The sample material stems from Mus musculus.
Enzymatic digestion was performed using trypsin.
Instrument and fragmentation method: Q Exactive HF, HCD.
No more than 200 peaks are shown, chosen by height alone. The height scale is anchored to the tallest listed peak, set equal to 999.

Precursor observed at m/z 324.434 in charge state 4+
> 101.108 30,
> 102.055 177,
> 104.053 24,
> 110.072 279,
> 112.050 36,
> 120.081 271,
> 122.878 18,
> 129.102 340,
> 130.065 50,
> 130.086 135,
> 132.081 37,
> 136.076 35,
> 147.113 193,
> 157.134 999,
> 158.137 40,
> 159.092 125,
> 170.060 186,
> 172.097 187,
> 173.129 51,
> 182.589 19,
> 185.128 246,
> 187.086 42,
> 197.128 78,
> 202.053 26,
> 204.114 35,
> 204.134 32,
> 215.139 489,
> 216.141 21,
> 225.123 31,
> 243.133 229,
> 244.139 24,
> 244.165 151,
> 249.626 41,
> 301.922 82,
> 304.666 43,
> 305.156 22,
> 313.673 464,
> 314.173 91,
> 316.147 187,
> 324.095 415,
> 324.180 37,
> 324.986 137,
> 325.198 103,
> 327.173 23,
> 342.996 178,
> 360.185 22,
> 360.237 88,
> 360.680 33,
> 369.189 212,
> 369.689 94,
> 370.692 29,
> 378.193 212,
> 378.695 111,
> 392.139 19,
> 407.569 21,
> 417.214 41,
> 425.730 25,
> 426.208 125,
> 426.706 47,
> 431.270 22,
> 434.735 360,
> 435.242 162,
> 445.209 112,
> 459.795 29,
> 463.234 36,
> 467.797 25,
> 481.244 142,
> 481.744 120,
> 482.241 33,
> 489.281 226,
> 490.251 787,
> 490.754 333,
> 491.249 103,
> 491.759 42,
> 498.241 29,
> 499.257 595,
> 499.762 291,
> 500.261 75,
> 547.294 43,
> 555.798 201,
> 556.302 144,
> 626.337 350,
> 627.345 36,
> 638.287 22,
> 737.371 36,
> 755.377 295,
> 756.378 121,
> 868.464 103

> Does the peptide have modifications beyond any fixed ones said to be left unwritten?
Modifications to report: none.

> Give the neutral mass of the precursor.
(m/z − 1.00728) × 4 = 1293.707 Da.

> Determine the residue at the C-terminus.
Lysine [K].

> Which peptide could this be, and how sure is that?
LALELEHERGK
Assignment confidence: confident, 99%

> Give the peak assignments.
[(101.108, "immonium K"), (102.055, "immonium E"), (110.072, "immonium H"), (129.102, "y1-18"), (130.086, "y1-17"), (147.113, "y1"), (157.134, "a2"), (158.137, "a2 iso1"), (185.128, "b2"), (204.134, "y2"), (215.139, "LE-28 internal"), (216.141, "LE-28 internal iso1"), (225.123, "LE-18 internal"), (243.133, "LE internal"), (244.139, "LE internal iso1"), (304.666, "y5-18^2"), (305.156, "y5-17^2"), (313.673, "y5^2"), (314.173, "ALE internal"), (360.237, "y3"), (369.189, "y6-18^2"), (369.689, "y6-18^2 iso1"), (378.193, "y6^2"), (378.695, "y6^2 iso1"), (425.730, "y7-18^2"), (434.735, "y7^2"), (489.281, "y4"), (490.251, "y8-18^2"), (490.754, "y8-18^2 iso1"), (499.257, "y8^2"), (499.762, "y8^2 iso1"), (500.261, "y8^2 iso2"), (547.294, "y9-17^2"), (555.798, "y9^2"), (556.302, "y9^2 iso1"), (626.337, "y5"), (627.345, "y5 iso1"), (737.371, "y6-18"), (755.377, "y6"), (756.378, "y6 iso1"), (868.464, "y7")]

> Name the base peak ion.
What appears at m/z 157.134 is a2, namely the first 2 residues (LA), charge 1+, minus CO.